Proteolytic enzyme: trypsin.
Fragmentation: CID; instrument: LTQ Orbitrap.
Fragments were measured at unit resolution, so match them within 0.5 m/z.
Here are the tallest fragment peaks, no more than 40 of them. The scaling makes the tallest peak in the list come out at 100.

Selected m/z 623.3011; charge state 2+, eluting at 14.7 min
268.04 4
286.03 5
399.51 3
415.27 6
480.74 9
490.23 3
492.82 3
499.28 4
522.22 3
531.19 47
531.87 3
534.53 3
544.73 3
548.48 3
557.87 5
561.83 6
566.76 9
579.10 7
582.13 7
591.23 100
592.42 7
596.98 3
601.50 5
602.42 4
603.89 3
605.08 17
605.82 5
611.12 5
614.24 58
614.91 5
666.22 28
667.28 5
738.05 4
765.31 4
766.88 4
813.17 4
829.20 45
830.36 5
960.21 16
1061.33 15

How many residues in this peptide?
The peptide has 10 residues.

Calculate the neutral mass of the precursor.
By the relation M = (m/z − 1.00728) × 2, M is 1244.588 Da.

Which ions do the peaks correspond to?
mz,ion
579.10,y4
666.22,y5 +S
829.20,y6 +Y
415.27,y6^2
960.21,y7 +M
480.74,y7^2
1061.33,y8 +T
531.19,y8^2
566.76,y9^2 +A
268.04,b3-H2O
614.24,parent-H2O^2
830.36,y6+i

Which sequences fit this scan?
{"LATMYSEM(ox)KR": 0.99}